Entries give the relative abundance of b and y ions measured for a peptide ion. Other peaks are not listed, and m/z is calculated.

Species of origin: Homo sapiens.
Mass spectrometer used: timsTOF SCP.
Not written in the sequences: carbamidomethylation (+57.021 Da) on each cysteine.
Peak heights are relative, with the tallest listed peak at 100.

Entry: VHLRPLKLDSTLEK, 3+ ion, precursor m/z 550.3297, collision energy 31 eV
237.135 60 b2
389.239 18 y3
479.321 99 b8^2+
506.320 74 b4
577.319 100 y5
630.875 58 b11^2+
805.430 74 y7

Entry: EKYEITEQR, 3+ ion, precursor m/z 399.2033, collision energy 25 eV
303.178 51 y2
332.171 99 b5^2+
432.220 100 y3
533.268 90 y4
533.780 62 y8^2+
550.251 83 b4
646.352 22 y5
938.458 39 y7

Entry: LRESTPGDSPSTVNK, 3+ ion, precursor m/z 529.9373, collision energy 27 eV
261.156 32 y2
323.182 55 y6^2+
342.687 29 b6^2+
360.224 28 y3
366.698 34 y7^2+
371.198 16 b7^2+
399.235 27 b3
428.712 38 b8^2+
461.272 36 y4
472.228 38 b9^2+
486.267 24 b4
501.249 59 y10^2+
548.304 36 y5
587.315 100 b5
645.357 42 y6
732.389 42 y7
741.389 28 b7
847.416 13 y8
856.416 23 b8
904.437 12 y9
943.448 25 b9
1001.490 21 y10

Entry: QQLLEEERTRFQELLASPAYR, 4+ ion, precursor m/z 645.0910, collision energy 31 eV
297.156 70 y5^2+
338.182 41 y2
409.219 88 y3
506.272 100 y4
593.304 56 y5
664.341 49 y6
844.424 34 b13^2+

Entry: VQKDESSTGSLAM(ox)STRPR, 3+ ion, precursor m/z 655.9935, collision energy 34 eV
356.229 47 b3
529.320 52 y4
683.841 35 y13^2+
805.876 100 y15^2+
869.923 77 y16^2+
875.411 61 b8
932.432 25 b9
1019.464 24 b10